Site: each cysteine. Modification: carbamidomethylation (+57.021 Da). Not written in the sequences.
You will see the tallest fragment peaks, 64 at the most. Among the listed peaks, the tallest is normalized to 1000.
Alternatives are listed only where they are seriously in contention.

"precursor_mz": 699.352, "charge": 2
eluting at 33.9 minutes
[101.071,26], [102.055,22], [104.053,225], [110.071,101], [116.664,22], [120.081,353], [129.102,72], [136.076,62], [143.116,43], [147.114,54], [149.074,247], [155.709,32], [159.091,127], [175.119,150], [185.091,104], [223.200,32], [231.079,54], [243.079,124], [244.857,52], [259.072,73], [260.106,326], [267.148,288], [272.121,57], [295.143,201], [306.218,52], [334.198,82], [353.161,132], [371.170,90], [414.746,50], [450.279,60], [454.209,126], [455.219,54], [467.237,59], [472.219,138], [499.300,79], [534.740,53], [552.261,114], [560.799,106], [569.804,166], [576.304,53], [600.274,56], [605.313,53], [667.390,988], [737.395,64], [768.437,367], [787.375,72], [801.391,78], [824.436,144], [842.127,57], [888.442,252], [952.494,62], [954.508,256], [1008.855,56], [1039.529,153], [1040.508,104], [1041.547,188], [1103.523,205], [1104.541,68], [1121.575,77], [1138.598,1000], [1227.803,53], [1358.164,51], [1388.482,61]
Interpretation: MQPSWTPAPVQR
Probability: 0.99
Mods: none
Molecular formula: C62H96N18O17S
Cleavages seen: 7 of 11
Observed mass: 1396.689 Da
Ions assigned:
[101.071,26] "imm(Q)", [102.055,22] "none", [104.053,225] "imm(M)", [110.071,101] "none", [116.664,22] "none", [120.081,353] "none", [129.102,72] "none", [136.076,62] "none", [143.116,43] "none", [147.114,54] "none", [149.074,247] "none", [155.709,32] "none", [159.091,127] "imm(W)", [175.119,150] "y1", [185.091,104] "int(PS)", [223.200,32] "none", [231.079,54] "none", [243.079,124] "b2-NH3", [244.857,52] "none", [259.072,73] "none", [260.106,326] "b2", [267.148,288] "none", [272.121,57] "none", [295.143,201] "none", [306.218,52] "none", [334.198,82] "y6++", [353.161,132] "int(PSW-H2O)", [371.170,90] "int(PSW)", [414.746,50] "none", [450.279,60] "none", [454.209,126] "none", [455.219,54] "none", [467.237,59] "none", [472.219,138] "int(PSWT)", [499.300,79] "y4", [534.740,53] "none", [552.261,114] "none", [560.799,106] "y10-H2O++", [569.804,166] "y10++", [576.304,53] "none", [600.274,56] "none", [605.313,53] "none", [667.390,988] "y6", [737.395,64] "none", [768.437,367] "y7", [787.375,72] "none", [801.391,78] "none", [824.436,144] "none", [842.127,57] "none", [888.442,252] "none", [952.494,62] "none", [954.508,256] "y8", [1008.855,56] "none", [1039.529,153] "none", [1040.508,104] "none", [1041.547,188] "y9", [1103.523,205] "none", [1104.541,68] "none", [1121.575,77] "y10-NH3", [1138.598,1000] "y10", [1227.803,53] "none", [1358.164,51] "none", [1388.482,61] "none"

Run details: Fragmentation = HCD. The sample consists of synthetic peptides.